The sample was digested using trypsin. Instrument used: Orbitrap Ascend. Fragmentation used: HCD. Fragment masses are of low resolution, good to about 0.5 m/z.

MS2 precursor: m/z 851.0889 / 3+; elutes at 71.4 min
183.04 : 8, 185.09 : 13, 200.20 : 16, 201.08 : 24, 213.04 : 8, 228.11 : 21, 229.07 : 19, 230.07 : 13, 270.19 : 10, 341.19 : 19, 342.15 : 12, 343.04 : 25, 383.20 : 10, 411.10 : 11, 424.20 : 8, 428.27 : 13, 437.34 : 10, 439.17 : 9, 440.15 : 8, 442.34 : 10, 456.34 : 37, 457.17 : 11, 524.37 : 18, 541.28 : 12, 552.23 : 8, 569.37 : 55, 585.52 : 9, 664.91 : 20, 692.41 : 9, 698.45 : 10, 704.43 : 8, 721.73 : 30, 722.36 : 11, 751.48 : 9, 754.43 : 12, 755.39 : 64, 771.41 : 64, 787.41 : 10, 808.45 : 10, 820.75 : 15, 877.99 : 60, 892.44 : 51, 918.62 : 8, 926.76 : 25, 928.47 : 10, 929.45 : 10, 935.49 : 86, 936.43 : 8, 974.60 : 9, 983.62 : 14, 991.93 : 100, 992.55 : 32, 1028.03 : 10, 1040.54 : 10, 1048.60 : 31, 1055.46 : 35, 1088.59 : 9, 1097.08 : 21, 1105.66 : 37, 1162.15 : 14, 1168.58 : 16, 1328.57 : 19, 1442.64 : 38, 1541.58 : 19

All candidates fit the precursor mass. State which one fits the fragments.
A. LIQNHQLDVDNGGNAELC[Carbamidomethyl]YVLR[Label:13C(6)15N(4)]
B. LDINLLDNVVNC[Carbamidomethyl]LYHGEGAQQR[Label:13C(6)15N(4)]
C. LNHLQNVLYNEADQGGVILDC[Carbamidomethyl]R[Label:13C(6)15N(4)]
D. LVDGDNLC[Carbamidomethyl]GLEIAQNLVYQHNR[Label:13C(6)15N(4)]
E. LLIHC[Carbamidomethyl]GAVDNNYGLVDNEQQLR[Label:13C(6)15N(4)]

Answer: B, LDINLLDNVVNC[Carbamidomethyl]LYHGEGAQQR[Label:13C(6)15N(4)]. Looking at matched b and y ions, we get 2 for A, 23 for B, 4 for C, 2 for D and 7 for E.

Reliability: near certain, 99%
Marked peaks:
  185.09 y1
  201.08 a2
  424.20 y3-NH3
  428.27 a4
  439.17 b4-NH3
  456.34 b4
  457.17 b4 isotope
  569.37 b5 or y5
  664.91 y11++
  692.41 b12++
  698.45 y6
  721.73 y12++
  755.39 y7
  771.41 y13++
  820.75 y14++
  877.99 y15++
  892.44 y8
  918.62 b16-H2O++
  935.49 y16++
  991.93 y17++ or b17++
  1048.60 y18++
  1055.46 y9
  1105.66 y19++
  1162.15 y20++
  1168.58 y10
  1328.57 y11
  1442.64 y12
  1541.58 y13